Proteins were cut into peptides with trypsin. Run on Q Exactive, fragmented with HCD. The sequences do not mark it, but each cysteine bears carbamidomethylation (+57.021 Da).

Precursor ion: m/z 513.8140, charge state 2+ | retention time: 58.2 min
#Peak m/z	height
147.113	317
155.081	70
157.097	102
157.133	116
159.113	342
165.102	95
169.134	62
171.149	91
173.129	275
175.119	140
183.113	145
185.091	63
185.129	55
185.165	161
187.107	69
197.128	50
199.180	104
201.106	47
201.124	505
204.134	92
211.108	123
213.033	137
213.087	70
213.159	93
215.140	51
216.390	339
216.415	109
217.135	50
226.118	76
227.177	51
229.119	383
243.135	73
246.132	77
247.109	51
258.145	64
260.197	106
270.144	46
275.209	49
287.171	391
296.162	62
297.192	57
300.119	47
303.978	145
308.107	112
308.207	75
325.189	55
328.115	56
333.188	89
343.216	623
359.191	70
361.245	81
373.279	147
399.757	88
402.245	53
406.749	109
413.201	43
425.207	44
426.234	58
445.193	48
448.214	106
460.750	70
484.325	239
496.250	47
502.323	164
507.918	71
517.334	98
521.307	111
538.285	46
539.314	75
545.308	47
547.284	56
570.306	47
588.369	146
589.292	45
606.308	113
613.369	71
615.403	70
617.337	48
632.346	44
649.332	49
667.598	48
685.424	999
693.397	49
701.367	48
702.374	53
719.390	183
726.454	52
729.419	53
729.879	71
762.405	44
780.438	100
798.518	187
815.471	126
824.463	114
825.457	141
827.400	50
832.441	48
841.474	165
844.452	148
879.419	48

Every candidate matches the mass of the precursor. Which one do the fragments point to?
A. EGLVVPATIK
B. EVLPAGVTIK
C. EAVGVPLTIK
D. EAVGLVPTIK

B

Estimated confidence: confident, 99%
Fragment ions: 147.113 y1, 260.197 y2, 361.245 y3, 517.334 y5, 588.369 y6, 685.424 y7, 343.216 y7++, 399.757 y8++, 229.119 b2, 211.108 b2-H2O, 201.124 a2, 226.118 int(PAG), 258.145 int(GVT), 325.189 int(PAGV), 426.234 int(PAGVT)